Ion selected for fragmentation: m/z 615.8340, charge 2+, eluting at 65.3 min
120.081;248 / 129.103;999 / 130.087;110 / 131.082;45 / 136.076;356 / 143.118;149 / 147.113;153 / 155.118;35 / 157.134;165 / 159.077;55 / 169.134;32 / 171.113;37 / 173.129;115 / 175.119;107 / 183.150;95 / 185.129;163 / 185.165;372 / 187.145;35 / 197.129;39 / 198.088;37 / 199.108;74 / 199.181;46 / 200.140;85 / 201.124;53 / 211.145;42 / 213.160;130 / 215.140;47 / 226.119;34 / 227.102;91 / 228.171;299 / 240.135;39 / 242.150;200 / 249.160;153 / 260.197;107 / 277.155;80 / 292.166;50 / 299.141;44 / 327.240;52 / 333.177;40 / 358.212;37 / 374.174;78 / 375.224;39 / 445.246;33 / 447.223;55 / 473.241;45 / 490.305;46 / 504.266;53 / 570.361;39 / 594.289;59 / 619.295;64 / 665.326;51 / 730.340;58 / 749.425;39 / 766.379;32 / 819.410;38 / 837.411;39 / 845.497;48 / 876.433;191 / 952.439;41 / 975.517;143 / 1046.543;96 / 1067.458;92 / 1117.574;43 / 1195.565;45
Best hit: IAGIGTVDEDLK [confident, 99%]
Modifications: none
Elemental formula: C53H91N13O20
Calculated mass: 1229.6503 Da
Backbone bonds with an ion: 10 of 11
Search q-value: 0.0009
Residues the ladder does not order: T6-V7
Fragment matches:
120.081;248 none / 129.103;999 y1-H2O / 130.087;110 y1-NH3 / 131.082;45 none / 136.076;356 none / 143.118;149 none / 147.113;153 y1 / 155.118;35 none / 157.134;165 a2 / 159.077;55 none / 169.134;32 none / 171.113;37 none / 173.129;115 none / 175.119;107 none / 183.150;95 none / 185.129;163 b2 / 185.165;372 none / 187.145;35 none / 197.129;39 none / 198.088;37 none / 199.108;74 none / 199.181;46 none / 200.140;85 none / 201.124;53 none / 211.145;42 none / 213.160;130 none / 215.140;47 none / 226.119;34 none / 227.102;91 none / 228.171;299 none / 240.135;39 none / 242.150;200 b3 / 249.160;153 none / 260.197;107 y2 / 277.155;80 none / 292.166;50 none / 299.141;44 none / 327.240;52 none / 333.177;40 none / 358.212;37 none / 374.174;78 none / 375.224;39 y3 / 445.246;33 none / 447.223;55 none / 473.241;45 none / 490.305;46 none / 504.266;53 y4 / 570.361;39 none / 594.289;59 none / 619.295;64 y5 / 665.326;51 none / 730.340;58 none / 749.425;39 none / 766.379;32 none / 819.410;38 y7 / 837.411;39 none / 845.497;48 none / 876.433;191 y8 / 952.439;41 none / 975.517;143 none / 1046.543;96 y10 / 1067.458;92 none / 1117.574;43 y11 / 1195.565;45 none

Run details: Sample details: organism: Clostridium kluyveri-dominated enrichment culture; material: cell pellet; medium: mineral medium. The proteins were cleaved with trypsin. Fragmentation: HCD; instrument: Q Exactive.